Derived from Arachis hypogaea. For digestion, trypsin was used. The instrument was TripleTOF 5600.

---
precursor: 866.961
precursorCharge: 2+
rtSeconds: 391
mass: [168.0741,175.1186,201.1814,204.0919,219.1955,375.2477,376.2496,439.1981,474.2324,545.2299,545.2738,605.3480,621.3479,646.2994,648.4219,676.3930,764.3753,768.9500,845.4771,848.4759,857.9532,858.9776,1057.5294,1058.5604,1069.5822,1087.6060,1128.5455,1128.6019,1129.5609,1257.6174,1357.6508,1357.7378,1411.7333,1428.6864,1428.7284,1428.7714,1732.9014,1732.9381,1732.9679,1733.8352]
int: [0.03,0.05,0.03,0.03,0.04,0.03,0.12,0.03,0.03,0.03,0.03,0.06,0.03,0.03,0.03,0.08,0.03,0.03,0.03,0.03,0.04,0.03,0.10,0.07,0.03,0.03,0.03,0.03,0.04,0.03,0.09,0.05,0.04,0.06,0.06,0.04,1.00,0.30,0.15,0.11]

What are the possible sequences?
[+304.2054]-ATQAPNSITASPDR
Confidence: confident, 99%

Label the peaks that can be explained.
175.1186: y1
474.2324: y4
545.2738: y5
1057.5294: y10
1128.5455: y11
1357.6508: y13
376.2496: b1
605.3480: b3
676.3930: b4
1087.6060: b8
1069.5822: b8-H2O
857.9532: precursor-H2O^2
1732.9014: precursor

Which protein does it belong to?
Uncharacterized protein (Ahy_B03g064011, A0A444ZYG1), residues 37 to 50.

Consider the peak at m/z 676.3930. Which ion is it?
m/z 676.3930 corresponds to b4, i.e. the first 4 residues (ATQA), charge 1+.

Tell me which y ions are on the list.
y1, y4, y5, y10, y11 and y13.

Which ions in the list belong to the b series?
b1, b3, b4 and b8.